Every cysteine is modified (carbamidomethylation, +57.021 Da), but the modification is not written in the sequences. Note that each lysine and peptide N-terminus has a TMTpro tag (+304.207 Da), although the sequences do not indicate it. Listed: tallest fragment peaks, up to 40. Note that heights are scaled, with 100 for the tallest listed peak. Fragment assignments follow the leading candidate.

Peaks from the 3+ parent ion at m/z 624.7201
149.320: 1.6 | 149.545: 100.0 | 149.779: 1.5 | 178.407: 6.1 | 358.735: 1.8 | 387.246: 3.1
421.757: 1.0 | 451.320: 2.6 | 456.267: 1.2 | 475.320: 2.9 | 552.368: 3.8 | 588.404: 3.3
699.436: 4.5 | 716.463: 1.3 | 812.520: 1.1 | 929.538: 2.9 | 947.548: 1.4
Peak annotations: y1 +K (451.32) | y2 +T (552.37) | y3 +F (699.44) | y4 +L (812.52) | b2 +AV (475.32) | b3 +L (588.40) | b4 +Q (716.46) | b7 +GSS (947.55) | b7-18 (929.54)
Possible sequences:
* AVLQGSSLLFTK - 0.99
Chemical formula: C74[13C]14H148N16[15N]4O23; Calculated monoisotopic mass: 1871.1377 Da; Cleavages seen: 8 of 11; Taxon: Homo sapiens; Cleavage: one end was not made by the enzyme

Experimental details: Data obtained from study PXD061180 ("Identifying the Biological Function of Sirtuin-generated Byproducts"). Organism(s): Homo sapiens. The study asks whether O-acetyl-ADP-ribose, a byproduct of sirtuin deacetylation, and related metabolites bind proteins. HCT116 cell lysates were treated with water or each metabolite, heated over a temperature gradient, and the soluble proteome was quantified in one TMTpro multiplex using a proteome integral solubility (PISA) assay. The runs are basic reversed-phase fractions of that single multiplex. Experimental condition: strain: HCT116; material: cell lysate; extract: soluble fraction after 48-58 °C heat gradient; multiplexed treatments: water control, O-acetyl-ADP-ribose, ADP-ribose, nicotinamide, NAD, AMP (1 mM each). Proteolytic enzyme: trypsin. The spectra come from Orbitrap Fusion Lumos, and fragmentation was by HCD.